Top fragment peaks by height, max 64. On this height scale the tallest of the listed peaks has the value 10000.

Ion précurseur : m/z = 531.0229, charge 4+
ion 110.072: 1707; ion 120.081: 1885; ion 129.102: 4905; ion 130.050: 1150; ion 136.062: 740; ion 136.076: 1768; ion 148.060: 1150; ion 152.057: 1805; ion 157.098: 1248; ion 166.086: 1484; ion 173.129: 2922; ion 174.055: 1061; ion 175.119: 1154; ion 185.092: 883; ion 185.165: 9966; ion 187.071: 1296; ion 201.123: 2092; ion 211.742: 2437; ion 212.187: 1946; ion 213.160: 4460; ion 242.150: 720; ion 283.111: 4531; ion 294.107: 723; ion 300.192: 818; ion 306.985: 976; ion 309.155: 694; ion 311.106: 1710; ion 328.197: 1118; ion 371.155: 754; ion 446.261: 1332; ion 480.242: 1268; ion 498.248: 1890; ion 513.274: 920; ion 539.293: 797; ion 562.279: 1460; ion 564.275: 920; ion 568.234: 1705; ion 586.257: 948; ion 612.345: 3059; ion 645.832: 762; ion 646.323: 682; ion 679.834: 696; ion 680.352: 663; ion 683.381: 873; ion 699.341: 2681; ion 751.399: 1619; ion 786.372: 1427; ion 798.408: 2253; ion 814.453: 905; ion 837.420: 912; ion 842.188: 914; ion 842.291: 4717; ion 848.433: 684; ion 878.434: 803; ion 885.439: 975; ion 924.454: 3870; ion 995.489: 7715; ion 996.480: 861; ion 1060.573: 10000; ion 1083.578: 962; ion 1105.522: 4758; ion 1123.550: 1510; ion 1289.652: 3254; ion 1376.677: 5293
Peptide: VLRENADSLQASLRPHADE (near certain)
Modified residues: none
Error: +0.7 ppm
Explained intensity: 34%
Bond coverage: 11 of 18
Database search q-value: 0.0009
Species: Homo sapiens
Observed mass: 2120.062 Da
Peak assignments:
  110.072 imm. H
  130.050 y1-H2O
  148.060 y1
  185.165 a2
  213.160 b2
  498.248 y9++
  513.274 int LREN
  562.279 y10++
  568.234 y5
  612.345 b5
  683.381 b6
  798.408 b7
  837.420 y7
  885.439 b8
  924.454 y8
  995.489 y9
  1123.550 y10

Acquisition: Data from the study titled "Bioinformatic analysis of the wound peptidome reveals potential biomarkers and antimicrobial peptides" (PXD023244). In terms of species, the sample is from Homo sapiens. Sample conditions: material: wound fluid; method: Q Exactive HF-X, label free, data-dependent acquisition. Sample preparation did not include digestion with a protease.